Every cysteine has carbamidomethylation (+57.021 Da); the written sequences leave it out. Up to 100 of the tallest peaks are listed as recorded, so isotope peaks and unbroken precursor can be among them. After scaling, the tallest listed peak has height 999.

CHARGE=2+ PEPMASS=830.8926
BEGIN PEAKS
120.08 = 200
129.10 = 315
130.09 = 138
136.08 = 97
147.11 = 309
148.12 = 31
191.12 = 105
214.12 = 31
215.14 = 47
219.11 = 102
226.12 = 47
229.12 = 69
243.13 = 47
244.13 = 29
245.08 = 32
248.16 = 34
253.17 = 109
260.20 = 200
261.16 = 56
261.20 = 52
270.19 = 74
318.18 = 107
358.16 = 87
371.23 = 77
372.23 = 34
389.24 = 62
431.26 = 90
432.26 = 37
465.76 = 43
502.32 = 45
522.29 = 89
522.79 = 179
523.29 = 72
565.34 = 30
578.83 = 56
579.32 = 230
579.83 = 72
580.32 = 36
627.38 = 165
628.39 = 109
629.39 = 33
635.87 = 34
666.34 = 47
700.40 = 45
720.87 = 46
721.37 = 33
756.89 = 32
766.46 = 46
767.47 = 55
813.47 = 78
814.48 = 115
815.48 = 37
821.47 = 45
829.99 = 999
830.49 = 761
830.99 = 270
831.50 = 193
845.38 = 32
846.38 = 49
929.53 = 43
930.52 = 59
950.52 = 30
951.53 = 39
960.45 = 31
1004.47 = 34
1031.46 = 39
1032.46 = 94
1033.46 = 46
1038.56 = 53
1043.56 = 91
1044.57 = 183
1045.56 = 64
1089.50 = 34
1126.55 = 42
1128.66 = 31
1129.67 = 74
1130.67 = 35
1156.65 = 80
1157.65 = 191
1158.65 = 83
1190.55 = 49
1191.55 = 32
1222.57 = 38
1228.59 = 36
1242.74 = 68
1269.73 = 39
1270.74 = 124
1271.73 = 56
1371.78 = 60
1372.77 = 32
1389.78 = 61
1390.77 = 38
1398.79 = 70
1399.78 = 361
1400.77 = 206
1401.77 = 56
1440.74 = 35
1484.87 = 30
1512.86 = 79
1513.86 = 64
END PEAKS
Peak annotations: y(1) 147.11; y(2) 248.16; y(6) 666.34; y(8) 960.45; y(9) 1089.50; y(10) 1190.55; b(2) 229.12; b(3) 358.16; y(1)-H2O 129.10; y(1)-NH3 130.09; y(10)-CH4SO 1126.55; imm F 120.08; imm Y 136.08; y(1) 13C 148.12; y(10) 13C 1191.55
Best candidate: IDELTEM[Oxidation]FSPYATK
Conf.: 0.99
Modified residues: oxidation on M7; Theoretical neutral mass: 1659.7702 Da; Error: +0.3 ppm; Explained intensity: 16%; Backbone bonds with an ion: 8 of 13; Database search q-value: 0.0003; Observed mass: 1659.771 Da; Residues whose order the peaks leave open: I1-D2, M7-F8, S9-A12
Probable second peptide in the scan: LRPASQLYNIIEIK (2+), giving y(2) 260.20; b(2) 270.19; y(3) 389.24; y(4) 502.32; b(8) 929.53; b(9) 1043.56; b(10) 1156.65; b(11) 1269.73

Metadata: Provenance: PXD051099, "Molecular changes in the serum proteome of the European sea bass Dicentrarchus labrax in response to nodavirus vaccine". The sample was obtained from Dicentrarchus labrax. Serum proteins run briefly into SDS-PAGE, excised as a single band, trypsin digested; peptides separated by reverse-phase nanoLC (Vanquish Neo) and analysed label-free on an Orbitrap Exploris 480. Recorded for this sample: material: blood serum. Digest: trypsin. MS/MS acquired on Orbitrap Exploris 480.